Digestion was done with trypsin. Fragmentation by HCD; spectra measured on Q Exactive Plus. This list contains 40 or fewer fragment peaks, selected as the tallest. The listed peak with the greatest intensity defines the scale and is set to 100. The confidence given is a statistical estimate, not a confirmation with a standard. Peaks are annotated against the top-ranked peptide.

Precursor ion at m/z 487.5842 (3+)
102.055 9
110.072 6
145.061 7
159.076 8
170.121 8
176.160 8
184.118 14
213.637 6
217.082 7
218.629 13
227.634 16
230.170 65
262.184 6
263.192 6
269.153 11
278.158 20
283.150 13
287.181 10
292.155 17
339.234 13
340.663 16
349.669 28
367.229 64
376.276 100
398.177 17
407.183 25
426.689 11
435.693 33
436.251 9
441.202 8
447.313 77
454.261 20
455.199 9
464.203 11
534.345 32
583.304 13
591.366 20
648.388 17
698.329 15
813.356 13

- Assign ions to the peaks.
  Imm-E 102.055, Imm-H 110.072, internal-GS 145.061, internal-SA 159.076, b1^2 184.118, internal-SE 217.082, b2-18^2 218.629, b2^2 227.634, whole tag 230.170, b3-18^2 283.150, y4-18^2 287.181, b3^2 292.155, a1 339.234, b4-18^2 340.663, b4^2 349.669, b1 367.229, y1 376.276, b5-18^2 398.177, b5^2 407.183, b6-18^2 426.689, b6^2 435.693, b2-18 436.251, y2 447.313, b2 454.261, b7-18^2 455.199, b7^2 464.203, y3 534.345, b3 583.304, y4 591.366, y5 648.388, b4 698.329, b5 813.356

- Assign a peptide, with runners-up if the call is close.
  (+229.16)-HSEDDGGSAK(+229.16) - very high, 99%

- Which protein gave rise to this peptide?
  mRNA cap guanine-N(7) methyltransferase (Rnmt, Q9D0L8), residues 81 to 90.

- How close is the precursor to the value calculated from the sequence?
  Using the theoretical m/z of 487.5842, one obtains an error of -0.1 ppm.

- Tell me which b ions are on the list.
  b1, b2, b3, b4, b5, b6 and b7.